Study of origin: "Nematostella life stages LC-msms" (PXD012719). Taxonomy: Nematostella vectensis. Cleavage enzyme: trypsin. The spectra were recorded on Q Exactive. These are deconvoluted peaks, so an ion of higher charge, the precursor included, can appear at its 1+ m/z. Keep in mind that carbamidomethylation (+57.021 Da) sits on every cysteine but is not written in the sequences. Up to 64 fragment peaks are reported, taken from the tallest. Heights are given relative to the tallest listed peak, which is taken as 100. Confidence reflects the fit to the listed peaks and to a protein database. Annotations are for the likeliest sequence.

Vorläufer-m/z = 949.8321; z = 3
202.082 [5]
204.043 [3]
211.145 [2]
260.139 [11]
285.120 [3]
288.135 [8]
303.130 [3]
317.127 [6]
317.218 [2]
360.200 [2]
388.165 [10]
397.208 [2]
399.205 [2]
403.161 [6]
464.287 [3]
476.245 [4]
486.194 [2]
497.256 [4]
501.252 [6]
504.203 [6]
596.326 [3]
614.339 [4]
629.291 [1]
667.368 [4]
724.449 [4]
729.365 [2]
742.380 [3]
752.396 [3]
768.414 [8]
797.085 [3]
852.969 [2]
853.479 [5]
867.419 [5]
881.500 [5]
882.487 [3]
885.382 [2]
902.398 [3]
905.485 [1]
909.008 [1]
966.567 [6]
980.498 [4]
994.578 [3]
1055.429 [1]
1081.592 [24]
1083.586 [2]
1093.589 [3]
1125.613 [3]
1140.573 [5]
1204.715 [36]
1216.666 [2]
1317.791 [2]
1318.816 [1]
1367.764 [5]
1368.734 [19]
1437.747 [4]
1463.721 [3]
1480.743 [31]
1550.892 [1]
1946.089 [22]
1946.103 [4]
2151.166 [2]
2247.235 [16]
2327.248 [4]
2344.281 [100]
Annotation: {"y3+": 360.200, "y4+": 497.256, "y5+": 596.326, "y6+": 667.368, "y7+": 768.414, "y8+": 881.500, "y9+": 994.578, "y11+": 1204.715, "y12+": 1317.791, "y18+": 1946.089, "y21+": 2247.235, "y22+": 2344.281, "b2+": 202.082, "b3+": 303.130, "b5+": 504.203, "b9+": 902.398, "y22-NH3+": 2327.248, "b3-H2O+": 285.120, "b5-H2O+": 486.194, "b9-NH3+": 885.382, "int LP": 211.145, "int PGLE": 397.208, "int PPGF": 399.205, "int PGLETM": 629.291}
Sequence: NSTNSPPGFPGLETMLPLLLTAVHQGR, very strong, 99%
PTMs: none
Chemical formula: C126H203N35O38S
Error: -0.2 ppm
Bonds covered: 14 of 26
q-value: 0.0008
Precursor neutral mass: 2846.474 Da